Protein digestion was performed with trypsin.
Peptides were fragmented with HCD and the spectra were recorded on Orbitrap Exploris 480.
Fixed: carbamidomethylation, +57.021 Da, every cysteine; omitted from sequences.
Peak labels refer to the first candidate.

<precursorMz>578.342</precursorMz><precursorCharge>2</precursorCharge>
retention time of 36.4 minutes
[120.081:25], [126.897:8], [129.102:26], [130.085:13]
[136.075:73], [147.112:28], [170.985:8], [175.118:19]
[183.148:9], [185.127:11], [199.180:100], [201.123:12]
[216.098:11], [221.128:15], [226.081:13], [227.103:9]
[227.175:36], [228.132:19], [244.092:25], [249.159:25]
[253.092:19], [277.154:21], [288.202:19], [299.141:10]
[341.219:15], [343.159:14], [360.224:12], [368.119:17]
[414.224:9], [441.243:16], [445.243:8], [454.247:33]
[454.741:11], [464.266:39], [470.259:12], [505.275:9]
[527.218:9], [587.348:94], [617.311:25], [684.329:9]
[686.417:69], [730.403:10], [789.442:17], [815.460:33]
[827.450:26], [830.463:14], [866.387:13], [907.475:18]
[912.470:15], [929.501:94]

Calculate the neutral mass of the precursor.
1154.669 Da, i.e. (m/z − 1.00728) × 2.

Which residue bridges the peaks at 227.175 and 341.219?
gap=114.044; residue=asparagine (N); residue mass=114.043

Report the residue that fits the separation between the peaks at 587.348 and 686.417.
The gap amounts to 99.069; the matching residue is valine (V) at residue mass 99.068.

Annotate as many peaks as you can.
y1 +K 147.112, y3 +NV 360.224, y6 +GGI 587.348, y7 +V 686.417, y8 +E 815.460, y9 +N 929.501, b2 +LL 227.175, b3 +N 341.219, b4 +E 470.259, y1-H2O 129.102, y1-NH3 130.085, y9-NH3 912.470, a2 199.180, internal NE-CO 216.098, internal NE-H2O 226.081, internal LN 228.132, internal NE 244.092, internal NEV 343.159

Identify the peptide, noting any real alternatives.
LLNEVGGINVK 0.99

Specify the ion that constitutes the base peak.
At m/z 199.180: a2, corresponding to the first 2 residues (LL), charge 1+, minus CO.

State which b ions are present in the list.
b2, b3 and b4.

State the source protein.
PH domain-containing protein (pkhm-2, A0A8S4QCL7), residues 647 to 657.